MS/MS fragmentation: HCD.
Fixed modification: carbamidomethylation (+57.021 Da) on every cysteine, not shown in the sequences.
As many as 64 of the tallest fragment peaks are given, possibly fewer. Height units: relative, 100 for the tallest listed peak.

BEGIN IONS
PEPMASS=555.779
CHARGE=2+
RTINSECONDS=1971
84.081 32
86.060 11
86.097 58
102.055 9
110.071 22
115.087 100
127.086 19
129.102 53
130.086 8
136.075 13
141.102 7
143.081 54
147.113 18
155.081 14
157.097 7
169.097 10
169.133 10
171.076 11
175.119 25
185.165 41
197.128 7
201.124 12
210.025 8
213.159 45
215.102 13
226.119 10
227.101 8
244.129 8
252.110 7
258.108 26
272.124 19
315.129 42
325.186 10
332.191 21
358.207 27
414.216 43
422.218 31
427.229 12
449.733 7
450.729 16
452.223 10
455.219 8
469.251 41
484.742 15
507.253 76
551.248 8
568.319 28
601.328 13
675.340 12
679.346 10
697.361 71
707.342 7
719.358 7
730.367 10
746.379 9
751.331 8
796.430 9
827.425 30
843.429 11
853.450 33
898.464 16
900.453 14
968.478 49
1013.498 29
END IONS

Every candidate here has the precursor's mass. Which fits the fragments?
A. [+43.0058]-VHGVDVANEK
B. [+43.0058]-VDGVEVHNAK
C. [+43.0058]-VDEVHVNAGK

Best fit: B
b and y ions matched in the spectrum: 6 for A, 13 for B and 7 for C.

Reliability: very strong
Ion assignments:
- 147.113: y1
- 332.191: y3
- 469.251: y4
- 568.319: y5
- 697.361: y6
- 796.430: y7
- 853.450: y8
- 427.229: y8^2+
- 968.478: y9
- 484.742: y9^2+
- 143.081: b1
- 258.108: b2
- 315.129: b3
- 129.102: y1-H2O
- 130.086: y1-NH3
- 201.124: y2-NH3
- 452.223: y4-NH3
- 679.346: y6-H2O
- 115.087: a1
- 157.097: internal-GV
- 252.110: internal-HN
- 272.124: internal-DGV
- 84.081: immonium K-NH3
- 102.055: immonium E
- 110.071: immonium H